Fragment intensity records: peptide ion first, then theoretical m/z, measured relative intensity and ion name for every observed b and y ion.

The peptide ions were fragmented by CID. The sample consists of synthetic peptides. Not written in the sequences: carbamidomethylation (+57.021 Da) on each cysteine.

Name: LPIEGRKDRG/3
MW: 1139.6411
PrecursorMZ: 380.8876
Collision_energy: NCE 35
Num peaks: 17
211.144 4 b2
232.140 1 y2
238.135 1 y4++
316.185 1 y5++
324.228 1 b3
333.700 1 b6++
344.696 10 y6++
347.167 1 y3
397.748 1 b7++
409.217 9 y7++
453.271 2 b4
455.261 1 b8++
465.759 51 y8++
475.262 1 y4
514.286 100 y9++
666.393 1 b6
688.385 1 y6

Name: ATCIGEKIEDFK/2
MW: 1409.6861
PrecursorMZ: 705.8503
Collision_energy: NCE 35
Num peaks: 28
294.181 59 y2
333.123 8 b3
390.219 1 y6++
409.208 13 y3
437.229 1 b8++
446.207 4 b4
454.740 1 y7++
483.251 1 y8++
501.750 1 b9++
503.228 2 b5
538.251 10 y4
539.793 5 y9++
559.263 16 b10++
619.808 40 y10++
632.271 6 b6
651.335 17 y5
670.332 20 y11++
760.366 4 b7
779.430 17 y6
873.450 12 b8
908.472 9 y7
965.494 61 y8
1002.492 10 b9
1078.578 17 y9
1117.519 100 b10
1238.609 5 y10
1264.588 8 b11
1339.656 1 y11

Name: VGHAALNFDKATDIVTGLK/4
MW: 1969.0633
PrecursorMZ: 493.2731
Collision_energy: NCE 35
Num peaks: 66
147.113 1 y1
157.097 1 b2
159.113 1 y3++
183.100 1 b4++
209.637 4 y4++
218.619 1 b5++
259.171 9 y5++
260.197 1 y2
275.161 2 b6++
294.156 1 b3
315.713 4 y6++
317.218 10 y3
332.182 2 b7++
349.213 1 y10+++
365.193 1 b4
373.226 1 y7++
375.533 1 b11+++
387.556 1 y11+++
405.716 3 b8++
409.216 1 b12+++
418.266 61 y4
436.230 5 b5
436.578 5 y12+++
447.558 12 b13+++
459.269 1 y9++
463.230 2 b9++
474.593 8 y13+++
512.287 2 y14+++
517.334 40 y5
518.275 22 b15+++
523.316 1 y10++
527.277 1 b10++
549.314 4 b6
551.958 11 b16+++
559.645 1 y16+++
562.796 2 b11++
570.965 1 b17+++
580.830 9 y11++
605.332 1 y17+++
608.660 1 b18+++
613.320 3 b12++
624.339 2 y18+++
630.419 4 y6
654.364 14 y12++
663.357 6 b7
670.833 49 b13++
711.385 6 y13++
727.375 100 b14++
745.445 1 y7
767.927 2 y14++
776.910 10 b15++
803.446 1 y15++
810.426 1 b8
827.433 1 b16++
838.965 1 y16++
846.493 1 y8
855.944 1 b17++
907.494 1 y17++
917.530 1 y9
925.453 1 b9
1045.625 1 y10
1053.548 1 b10
1124.585 1 b11
1160.652 1 y11
1225.632 1 b12
1340.659 1 b13

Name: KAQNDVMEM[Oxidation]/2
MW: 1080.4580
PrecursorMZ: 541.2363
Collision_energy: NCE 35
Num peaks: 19
166.053 32 y1
200.139 2 b2
221.624 1 b4++
279.138 8 b5++
295.096 15 y2
328.198 2 b3
328.672 2 b6++
394.192 3 b7++
426.136 21 y3
442.241 7 b4
525.205 8 y4
557.268 2 b5
640.232 7 y5
656.336 3 b6
754.275 41 y6
787.377 2 b7
882.333 2 y7
916.419 100 b8
953.370 3 y8

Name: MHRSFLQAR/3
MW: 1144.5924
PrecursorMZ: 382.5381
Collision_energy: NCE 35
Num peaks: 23
175.119 2 y1
187.611 1 y3++
213.108 1 b3++
244.153 1 y4++
246.156 5 y2
256.624 2 b4++
269.107 7 b2
330.158 8 b5++
361.203 16 y6++
374.215 21 y3
386.700 1 b6++
425.208 1 b3
439.254 30 y7++
450.729 5 b7++
486.248 2 b8++
487.299 8 y4
507.783 100 y8++
634.367 1 y5
659.308 3 b5
721.399 1 y6
772.392 1 b6
900.451 1 b7
971.488 1 b8

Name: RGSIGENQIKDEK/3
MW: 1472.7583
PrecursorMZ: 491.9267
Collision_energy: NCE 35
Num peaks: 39
147.113 1 y1
151.085 1 b3++
196.095 1 y3++
207.627 1 b4++
214.130 1 b2
260.142 1 y4++
276.155 13 y2
300.659 1 b6++
301.162 1 b3
316.684 1 y5++
357.680 1 b7++
380.714 1 y6++
391.182 1 y3
414.246 2 b4
421.709 2 b8++
437.735 4 y7++
471.267 2 b5
478.251 1 b9++
502.256 1 y8++
519.277 2 y4
530.767 1 y9++
542.299 1 b10++
600.310 100 b6
630.825 1 y11++
632.361 2 y5
659.336 1 y12++
664.334 4 b12++
714.353 1 b7
760.420 1 y6
842.411 2 b8
874.463 1 y7
955.496 3 b9
1003.505 1 y8
1060.527 1 y9
1083.591 1 b10
1173.611 1 y10
1198.617 1 b11
1260.643 1 y11
1317.664 1 y12

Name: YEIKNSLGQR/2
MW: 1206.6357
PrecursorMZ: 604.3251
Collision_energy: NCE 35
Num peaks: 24
175.119 1 y1
293.113 42 b2
303.178 1 y2
360.199 13 y3
368.187 1 b6++
401.730 15 y7++
406.197 8 b3
424.729 1 b7++
453.240 1 b8++
458.272 91 y8++
473.283 8 y4
517.269 1 b9++
522.793 6 y9++
534.292 2 b4
560.315 26 y5
648.335 7 b5
674.358 100 y6
735.367 3 b6
802.453 44 y7
848.451 4 b7
905.473 1 b8
915.537 27 y8
1033.531 2 b9
1044.580 1 y9

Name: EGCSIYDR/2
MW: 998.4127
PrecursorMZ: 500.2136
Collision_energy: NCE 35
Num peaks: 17
175.119 3 y1
187.071 1 b2
283.650 1 y4++
290.146 15 y2
327.166 1 y5++
347.102 3 b3
407.182 6 y6++
434.134 1 b4
435.692 2 y7++
453.209 100 y3
547.218 2 b5
566.293 12 y4
653.325 18 y5
710.281 1 b6
813.356 1 y6
825.308 1 b7
870.377 1 y7

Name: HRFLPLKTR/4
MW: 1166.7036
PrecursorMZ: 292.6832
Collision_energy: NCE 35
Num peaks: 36
88.063 1 y1++
138.587 5 y2++
147.587 7 b2++
147.750 7 b3+++
173.120 1 y4+++
175.119 20 y1
185.445 2 b4+++
202.634 3 y3++
205.471 1 y5+++
217.796 1 b5+++
221.121 3 b3++
243.166 1 y6+++
255.490 1 b6+++
259.176 4 y4++
276.167 89 y2
277.664 54 b4++
294.167 1 b2
298.189 4 b7+++
307.703 10 y5++
326.190 100 b5++
331.871 15 b8+++
344.222 8 y8+++
364.245 2 y6++
382.732 34 b6++
404.262 23 y3
437.779 4 y7++
441.236 1 b3
446.779 10 b7++
497.303 1 b8++
515.830 1 y8++
517.346 1 y4
554.320 5 b4
614.398 1 y5
651.373 1 b5
727.482 1 y6
764.457 1 b6

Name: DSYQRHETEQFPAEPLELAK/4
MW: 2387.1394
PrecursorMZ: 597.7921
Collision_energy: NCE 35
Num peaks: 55
203.066 1 b2
218.150 1 y2
263.121 2 b6+++
306.135 1 b7+++
331.234 1 y3
335.710 24 y6++
366.130 1 b3
394.178 2 b6++
400.232 3 y7++
425.518 2 b10+++
435.750 1 y8++
458.699 1 b7++
460.277 3 y4
474.541 3 b11+++
484.277 35 y9++
494.188 2 b4
506.892 18 b12+++
509.223 1 b8++
530.571 20 b13+++
557.811 1 y10++
573.585 57 b14+++
573.744 57 b9++
580.293 8 y15+++
621.840 1 y11++
632.327 1 y16+++
637.773 16 b10++
643.631 2 b16+++
650.289 1 b5
670.413 49 y6
675.013 1 y17+++
686.361 2 y12++
711.308 100 b11++
729.367 2 y18+++
736.885 1 y13++
748.019 5 b19+++
758.378 2 y19+++
759.834 3 b12++
787.348 3 b6
795.353 39 b13++
799.456 11 y7
801.406 2 y14++
859.874 38 b14++
870.493 4 y8
908.400 1 b15++
916.391 1 b7
964.942 1 b16++
967.546 5 y9
1017.438 1 b8
1029.464 2 b17++
1114.614 1 y10
1146.481 1 b9
1242.673 1 y11
1274.540 1 b10
1371.715 1 y12
1421.608 1 b11

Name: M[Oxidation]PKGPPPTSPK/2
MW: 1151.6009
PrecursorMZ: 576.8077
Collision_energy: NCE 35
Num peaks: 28
244.166 9 y2
245.095 4 b2
264.136 4 b5++
265.153 1 y5++
313.679 1 y6++
331.198 4 y3
361.189 1 b7++
362.205 6 y7++
373.190 8 b3
390.716 2 y8++
430.212 5 b4
432.245 1 y4
454.764 100 y9++
455.229 100 b9++
503.290 5 y10++
503.755 5 b10++
527.265 3 b5
529.298 3 y5
624.317 1 b6
626.351 6 y6
721.370 1 b7
723.404 22 y7
780.425 65 y8
822.418 2 b8
908.520 10 y9
909.450 13 b9
1005.573 1 y10
1006.503 1 b10

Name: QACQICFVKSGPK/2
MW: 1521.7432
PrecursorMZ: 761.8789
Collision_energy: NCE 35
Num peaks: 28
244.166 6 y2
301.187 12 y3
308.195 1 y6++
360.134 13 b3
388.219 38 y4
488.192 7 b4
516.314 40 y5
518.286 7 y9++
568.273 3 b9++
582.316 3 y10++
601.276 10 b5
615.382 35 y6
640.300 5 b11++
662.331 85 y11++
688.826 11 b12++
697.850 42 y12++
762.451 1 y7
908.375 6 b7
922.482 100 y8
1007.444 11 b8
1035.566 41 y9
1135.539 4 b9
1163.624 21 y10
1222.571 3 b10
1279.592 4 b11
1323.655 16 y11
1376.645 2 b12
1394.692 2 y12